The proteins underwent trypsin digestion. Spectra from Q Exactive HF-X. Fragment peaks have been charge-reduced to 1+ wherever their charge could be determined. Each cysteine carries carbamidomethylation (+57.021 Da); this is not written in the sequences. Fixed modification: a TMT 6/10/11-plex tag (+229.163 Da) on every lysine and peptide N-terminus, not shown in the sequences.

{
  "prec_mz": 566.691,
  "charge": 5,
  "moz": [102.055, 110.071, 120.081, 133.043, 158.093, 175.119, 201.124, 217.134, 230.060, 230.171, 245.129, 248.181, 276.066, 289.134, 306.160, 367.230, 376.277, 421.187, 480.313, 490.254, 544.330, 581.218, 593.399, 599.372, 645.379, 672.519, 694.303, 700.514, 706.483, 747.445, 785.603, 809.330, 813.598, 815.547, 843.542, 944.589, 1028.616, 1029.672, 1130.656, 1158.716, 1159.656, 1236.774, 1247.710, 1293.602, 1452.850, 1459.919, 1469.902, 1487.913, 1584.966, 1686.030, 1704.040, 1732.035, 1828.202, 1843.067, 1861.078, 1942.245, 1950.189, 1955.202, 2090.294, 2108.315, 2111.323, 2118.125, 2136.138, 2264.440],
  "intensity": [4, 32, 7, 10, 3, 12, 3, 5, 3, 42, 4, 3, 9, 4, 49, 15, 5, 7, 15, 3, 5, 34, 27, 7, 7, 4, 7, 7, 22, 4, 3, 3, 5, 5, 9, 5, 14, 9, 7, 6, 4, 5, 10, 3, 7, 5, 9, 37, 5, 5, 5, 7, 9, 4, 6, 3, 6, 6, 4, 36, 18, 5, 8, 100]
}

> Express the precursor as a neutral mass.
By the relation M = (m/z − 1.00728) × 5, M is 2828.419 Da.

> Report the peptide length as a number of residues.
Residue count: 19.

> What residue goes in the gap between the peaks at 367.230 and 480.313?
The residue mass of leucine or isoleucine (L/I) is 113.084, which matches the gap of 113.083.

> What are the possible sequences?
* HILIHTGEKPFECDICDMR: 99%

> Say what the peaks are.
- Imm-E, 102.055
- Imm-H, 110.071
- Imm-F, 120.081
- Imm-C(cam), 133.043
- y1-NH3, 158.093
- y1, 175.119
- PF-CO internal, 217.134
- tag ion, 230.171
- PF internal, 245.129
- CD internal, 276.066
- y2-NH3, 289.134
- y2, 306.160
- b1, 367.230
- y3, 421.187
- b2, 480.313
- GEK internal, 544.330
- y4, 581.218
- b3, 593.399
- TGEK internal, 645.379
- y5, 694.303
- b4, 706.483
- y6, 809.330
- a5, 815.547
- b5, 843.542
- b6, 944.589
- b8, 1130.656
- a9, 1459.919
- b9-H2O, 1469.902
- b9, 1487.913
- b10, 1584.966
- a11, 1704.040
- b11, 1732.035
- b12-H2O, 1843.067
- b12, 1861.078
- b14-H2O, 2118.125
- b14, 2136.138

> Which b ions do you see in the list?
b1, b2, b3, b4, b5, b6, b8, b9, b10, b11, b12 and b14.

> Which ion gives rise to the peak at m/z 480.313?
Peak at m/z 480.313, assigned b2: the first 2 residues (HI), charge 1+.

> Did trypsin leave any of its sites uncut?
None were missed.

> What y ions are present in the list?
y1, y2, y3, y4, y5 and y6.